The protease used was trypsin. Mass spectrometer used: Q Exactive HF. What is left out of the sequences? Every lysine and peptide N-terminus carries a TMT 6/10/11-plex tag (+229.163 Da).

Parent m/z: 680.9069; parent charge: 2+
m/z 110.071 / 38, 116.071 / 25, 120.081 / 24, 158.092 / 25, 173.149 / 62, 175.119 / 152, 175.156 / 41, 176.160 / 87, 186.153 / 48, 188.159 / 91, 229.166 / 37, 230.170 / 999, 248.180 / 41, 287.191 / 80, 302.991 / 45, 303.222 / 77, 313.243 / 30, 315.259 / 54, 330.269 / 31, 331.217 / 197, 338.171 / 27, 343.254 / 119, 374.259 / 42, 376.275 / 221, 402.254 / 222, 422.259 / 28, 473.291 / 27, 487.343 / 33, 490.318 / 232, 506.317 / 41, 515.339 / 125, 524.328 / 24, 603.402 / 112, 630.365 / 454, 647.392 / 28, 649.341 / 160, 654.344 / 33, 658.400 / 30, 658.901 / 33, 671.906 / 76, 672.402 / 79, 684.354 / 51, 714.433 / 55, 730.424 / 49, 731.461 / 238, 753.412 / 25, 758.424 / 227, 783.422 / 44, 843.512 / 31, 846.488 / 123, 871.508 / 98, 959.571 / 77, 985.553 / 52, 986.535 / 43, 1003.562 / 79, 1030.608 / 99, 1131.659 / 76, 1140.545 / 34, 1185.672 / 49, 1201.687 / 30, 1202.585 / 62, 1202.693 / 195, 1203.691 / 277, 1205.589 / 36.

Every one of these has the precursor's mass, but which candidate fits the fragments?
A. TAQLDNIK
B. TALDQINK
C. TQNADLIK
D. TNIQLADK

B
Count of matched b and y ions: 8 for A, 14 for B, 4 for C and 4 for D.

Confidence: 99%
Fragment annotation: 230.170 cleaved tag, 303.222 a1, 331.217 b1, 374.259 a2, 376.275 y1, 402.254 b2, 473.291 y2-NH3, 487.343 a3, 490.318 y2, 515.339 b3, 603.402 y3, 630.365 b4, 671.906 precursor-H2O^2, 672.402 precursor-NH3^2, 714.433 y4-NH3, 730.424 a5, 731.461 y4, 758.424 b5, 843.512 a6, 846.488 y5, 871.508 b6, 959.571 y6, 985.553 b7, 1030.608 y7